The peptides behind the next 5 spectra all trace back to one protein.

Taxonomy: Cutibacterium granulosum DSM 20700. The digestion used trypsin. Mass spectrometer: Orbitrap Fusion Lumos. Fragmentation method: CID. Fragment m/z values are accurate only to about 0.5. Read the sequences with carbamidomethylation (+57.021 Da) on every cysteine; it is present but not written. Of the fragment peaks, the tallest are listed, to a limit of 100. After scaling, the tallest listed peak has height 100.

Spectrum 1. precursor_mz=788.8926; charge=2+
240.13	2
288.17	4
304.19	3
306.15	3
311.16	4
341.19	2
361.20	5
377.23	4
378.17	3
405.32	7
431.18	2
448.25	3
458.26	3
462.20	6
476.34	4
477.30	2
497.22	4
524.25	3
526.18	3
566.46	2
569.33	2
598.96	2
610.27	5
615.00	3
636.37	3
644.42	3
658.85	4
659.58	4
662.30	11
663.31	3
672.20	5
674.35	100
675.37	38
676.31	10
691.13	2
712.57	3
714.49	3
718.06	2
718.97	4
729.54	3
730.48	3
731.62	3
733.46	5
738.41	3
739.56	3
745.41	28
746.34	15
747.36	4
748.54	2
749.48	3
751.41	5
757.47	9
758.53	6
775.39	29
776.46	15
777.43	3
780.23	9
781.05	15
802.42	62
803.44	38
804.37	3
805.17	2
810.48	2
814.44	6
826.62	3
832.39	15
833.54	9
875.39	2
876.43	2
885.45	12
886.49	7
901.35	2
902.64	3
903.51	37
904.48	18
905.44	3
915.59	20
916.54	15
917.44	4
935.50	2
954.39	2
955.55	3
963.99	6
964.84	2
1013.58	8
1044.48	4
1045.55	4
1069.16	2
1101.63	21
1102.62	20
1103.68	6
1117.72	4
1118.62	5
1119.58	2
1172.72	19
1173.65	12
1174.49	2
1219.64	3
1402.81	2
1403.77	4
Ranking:
  FSAVAGELGAPDTWR (confidence 99%)
Matched peaks:
361.20: y2
462.20: y3
674.35: y5
745.41: y6
802.42: y7
915.59: y8
1044.48: y9
1101.63: y10
1172.72: y11
636.37: y12²⁺
306.15: b3
405.32: b4
476.34: b5
662.30: b7
775.39: b8
832.39: b9
903.51: b10
1402.81: b14
288.17: b3-H2O
644.42: b7-H2O
757.47: b8-H2O
814.44: b9-H2O
885.45: b10-H2O
377.23: a4
448.25: a5
780.23: precursor-H2O²⁺
663.31: b7 iso1
675.37: y5 iso1
746.34: y6 iso1
758.53: b8-H2O iso1
776.46: b8 iso1
803.44: y7 iso1
833.54: b9 iso1
886.49: b10-H2O iso1
904.48: b10 iso1
916.54: y8 iso1
1173.65: y11 iso1

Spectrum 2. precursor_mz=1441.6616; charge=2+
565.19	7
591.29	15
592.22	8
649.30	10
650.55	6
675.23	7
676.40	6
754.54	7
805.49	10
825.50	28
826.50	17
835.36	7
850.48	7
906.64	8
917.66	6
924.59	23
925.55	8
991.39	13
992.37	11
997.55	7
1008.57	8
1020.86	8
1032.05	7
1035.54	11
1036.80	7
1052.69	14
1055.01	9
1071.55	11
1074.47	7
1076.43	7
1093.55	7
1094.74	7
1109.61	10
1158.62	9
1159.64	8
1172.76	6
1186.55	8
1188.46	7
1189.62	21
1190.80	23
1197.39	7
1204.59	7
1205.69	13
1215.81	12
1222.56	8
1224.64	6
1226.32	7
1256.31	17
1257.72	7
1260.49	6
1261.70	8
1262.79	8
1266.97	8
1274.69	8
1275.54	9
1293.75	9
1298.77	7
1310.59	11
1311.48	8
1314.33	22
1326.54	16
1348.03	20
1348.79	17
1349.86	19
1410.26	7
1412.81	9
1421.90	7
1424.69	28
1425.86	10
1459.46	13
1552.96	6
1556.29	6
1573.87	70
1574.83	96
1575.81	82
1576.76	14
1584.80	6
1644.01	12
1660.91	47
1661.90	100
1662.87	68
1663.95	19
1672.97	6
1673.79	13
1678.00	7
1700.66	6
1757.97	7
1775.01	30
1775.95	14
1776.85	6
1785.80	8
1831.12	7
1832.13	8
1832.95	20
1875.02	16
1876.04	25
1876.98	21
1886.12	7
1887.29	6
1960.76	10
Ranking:
  NMQWDFWTLSPESAHQVAYLMGDR (confidence 99%)
Matched peaks:
591.29: y5
754.54: y6
825.50: y7
924.59: y8
1052.69: y9
1189.62: y10
1573.87: y14
1660.91: y15
1875.02: y17
675.23: b5
1008.57: b7
1109.61: b8
1222.56: b9
906.64: y8-H2O
1035.54: y9-NH3
805.49: b6-NH3
991.39: b7-NH3
1204.59: b9-H2O
1205.69: b9-NH3
826.50: y7 iso1
925.55: y8 iso1

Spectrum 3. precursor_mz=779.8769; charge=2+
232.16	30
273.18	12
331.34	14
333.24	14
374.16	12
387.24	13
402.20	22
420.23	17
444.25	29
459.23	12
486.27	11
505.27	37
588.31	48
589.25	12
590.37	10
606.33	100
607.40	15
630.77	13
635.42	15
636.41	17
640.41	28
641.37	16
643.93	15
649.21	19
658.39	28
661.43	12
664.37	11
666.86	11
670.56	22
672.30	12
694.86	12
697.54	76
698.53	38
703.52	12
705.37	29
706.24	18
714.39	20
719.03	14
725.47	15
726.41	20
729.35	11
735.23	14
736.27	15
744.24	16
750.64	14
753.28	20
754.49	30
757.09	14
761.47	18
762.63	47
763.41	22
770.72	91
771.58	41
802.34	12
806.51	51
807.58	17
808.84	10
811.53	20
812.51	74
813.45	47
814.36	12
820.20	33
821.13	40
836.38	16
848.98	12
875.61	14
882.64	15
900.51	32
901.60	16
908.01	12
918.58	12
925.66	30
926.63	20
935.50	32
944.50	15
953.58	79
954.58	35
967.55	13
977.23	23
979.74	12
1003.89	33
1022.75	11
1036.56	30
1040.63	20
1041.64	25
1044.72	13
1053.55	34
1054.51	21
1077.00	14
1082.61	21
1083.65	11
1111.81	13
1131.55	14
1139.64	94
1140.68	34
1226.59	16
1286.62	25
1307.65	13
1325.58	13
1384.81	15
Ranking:
  GSGAFGEFTVTGDVSK (confidence 99%)
Matched peaks:
333.24: y3
505.27: y5
705.37: y7
806.51: y8
953.58: y9
1082.61: y10
1139.64: y11
1286.62: y12
643.93: y12²⁺
273.18: b4
420.23: b5
1226.59: b13
1325.58: b14
402.20: b5-H2O
459.23: b6-H2O
588.31: b7-H2O
836.38: b9-H2O
935.50: b10-H2O
1036.56: b11-H2O
1307.65: b14-H2O
606.33: b7 or y6
770.72: precursor-H2O²⁺
589.25: b7-H2O iso1
807.58: y8 iso1
954.58: y9 iso1
1083.65: y10 iso1
1140.68: y11 iso1

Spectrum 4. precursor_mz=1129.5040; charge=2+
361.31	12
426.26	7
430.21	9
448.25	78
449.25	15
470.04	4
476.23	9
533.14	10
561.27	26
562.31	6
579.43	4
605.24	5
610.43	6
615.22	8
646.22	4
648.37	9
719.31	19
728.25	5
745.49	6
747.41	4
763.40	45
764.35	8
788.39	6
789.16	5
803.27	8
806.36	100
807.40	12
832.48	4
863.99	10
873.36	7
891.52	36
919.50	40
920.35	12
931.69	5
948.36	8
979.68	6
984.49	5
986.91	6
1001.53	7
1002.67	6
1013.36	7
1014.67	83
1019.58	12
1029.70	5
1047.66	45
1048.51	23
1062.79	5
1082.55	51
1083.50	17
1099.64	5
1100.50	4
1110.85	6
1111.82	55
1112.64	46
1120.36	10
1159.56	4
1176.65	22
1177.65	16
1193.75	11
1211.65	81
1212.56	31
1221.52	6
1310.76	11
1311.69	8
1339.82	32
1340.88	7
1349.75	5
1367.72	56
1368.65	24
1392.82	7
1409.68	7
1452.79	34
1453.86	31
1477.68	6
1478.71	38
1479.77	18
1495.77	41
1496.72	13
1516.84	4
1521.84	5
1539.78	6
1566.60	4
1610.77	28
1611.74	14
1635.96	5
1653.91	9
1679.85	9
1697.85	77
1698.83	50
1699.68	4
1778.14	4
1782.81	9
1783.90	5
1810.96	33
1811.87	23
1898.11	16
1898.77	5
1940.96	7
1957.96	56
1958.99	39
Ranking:
  YHFISDQGVEYLSNEDADR (confidence 99%)
Matched peaks:
361.31: y3
476.23: y4
605.24: y5
719.31: y6
806.36: y7
919.50: y8
1082.55: y9
1211.65: y10
1310.76: y11
1367.72: y12
1495.77: y13
1610.77: y14
1697.85: y15
1810.96: y16
1957.96: y17
979.68: y17²⁺
448.25: b3
561.27: b4
648.37: b5
763.40: b6
891.52: b7
948.36: b8
1047.66: b9
1176.65: b10
1339.82: b11
1452.79: b12
1539.78: b13
1653.91: b14
1782.81: b15
788.39: y7-H2O
1349.75: y12-H2O
1477.68: y13-H2O
1478.71: y13-NH3
1679.85: y15-H2O
430.21: b3-H2O
745.49: b6-H2O
873.36: b7-H2O
1029.70: b9-H2O
1159.56: b10-NH3
1521.84: b13-H2O
1635.96: b14-H2O
1019.58: a9
1120.36: precursor-H2O²⁺
449.25: b3 iso1
562.31: b4 iso1
764.35: b6 iso1
807.40: y7 iso1
920.35: y8 iso1
1048.51: b9 iso1
1083.50: y9 iso1
1177.65: b10 iso1
1212.56: y10 iso1
1340.88: b11 iso1
1368.65: y12 iso1
1453.86: b12 iso1
1479.77: y13-NH3 iso1
1496.72: y13 iso1
1611.74: y14 iso1
1698.83: y15 iso1
1783.90: b15 iso1
1811.87: y16 iso1
1958.99: y17 iso1

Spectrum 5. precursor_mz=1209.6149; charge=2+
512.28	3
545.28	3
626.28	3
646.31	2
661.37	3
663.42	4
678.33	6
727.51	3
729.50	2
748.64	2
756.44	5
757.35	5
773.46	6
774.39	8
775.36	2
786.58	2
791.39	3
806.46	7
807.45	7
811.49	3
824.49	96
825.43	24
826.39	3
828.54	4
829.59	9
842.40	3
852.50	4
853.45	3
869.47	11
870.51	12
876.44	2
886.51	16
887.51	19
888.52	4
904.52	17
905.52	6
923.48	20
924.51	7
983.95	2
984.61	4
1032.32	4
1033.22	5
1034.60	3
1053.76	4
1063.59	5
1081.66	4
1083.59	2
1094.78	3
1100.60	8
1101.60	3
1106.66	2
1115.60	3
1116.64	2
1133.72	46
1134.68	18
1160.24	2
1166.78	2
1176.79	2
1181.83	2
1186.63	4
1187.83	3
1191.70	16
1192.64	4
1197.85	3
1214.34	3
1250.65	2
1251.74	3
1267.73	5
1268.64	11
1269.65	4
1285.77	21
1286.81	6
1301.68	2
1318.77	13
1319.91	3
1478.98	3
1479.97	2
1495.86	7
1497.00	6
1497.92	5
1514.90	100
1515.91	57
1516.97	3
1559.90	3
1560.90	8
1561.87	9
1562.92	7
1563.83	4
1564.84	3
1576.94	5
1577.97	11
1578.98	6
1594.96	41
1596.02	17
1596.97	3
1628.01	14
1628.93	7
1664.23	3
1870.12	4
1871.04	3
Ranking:
  IGTNYNQLPVNAPIVPTNSYDK (confidence 90%)
Matched peaks:
512.28: y4
727.51: y6
824.49: y7
923.48: y8
1133.72: y10
1318.77: y12
1514.90: y14
1628.01: y15
1870.12: y17
663.42: b6
791.39: b7
904.52: b8
1100.60: b10
1285.77: b12
1495.86: b14
1594.96: b15
806.46: y7-H2O
807.45: y7-NH3
869.47: y16-H2O²⁺
646.31: b6-NH3
773.46: b7-H2O
774.39: b7-NH3
886.51: b8-H2O
887.51: b8-NH3
984.61: b9-NH3
1083.59: b10-NH3
1267.73: b12-H2O
1268.64: b12-NH3
1576.94: b15-H2O
1577.97: b15-NH3
775.36: b7-NH3 iso1
825.43: y7 iso1
888.52: b8-NH3 iso1
924.51: y8 iso1
1101.60: b10 iso1
1134.68: y10 iso1
1269.65: b12-NH3 iso1
1286.81: b12 iso1
1319.91: y12 iso1
1497.00: b14 iso1
1515.91: y14 iso1
1578.98: b15-NH3 iso1
1596.02: b15 iso1
1628.93: y15 iso1
1871.04: y17 iso1

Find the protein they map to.
Catalase (H641_01728, U1GMU8).

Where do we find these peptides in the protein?
GSGAFGEFTVTGDVSK (60-75), FSAVAGELGAPDTWR (94-108), NMQWDFWTLSPESAHQVAYLMGDR (161-184), YHFISDQGVEYLSNEDADR (215-233), IGTNYNQLPVNAPIVPTNSYDK (347-368).

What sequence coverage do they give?
Coverage: 96 of 483 residues, 20%.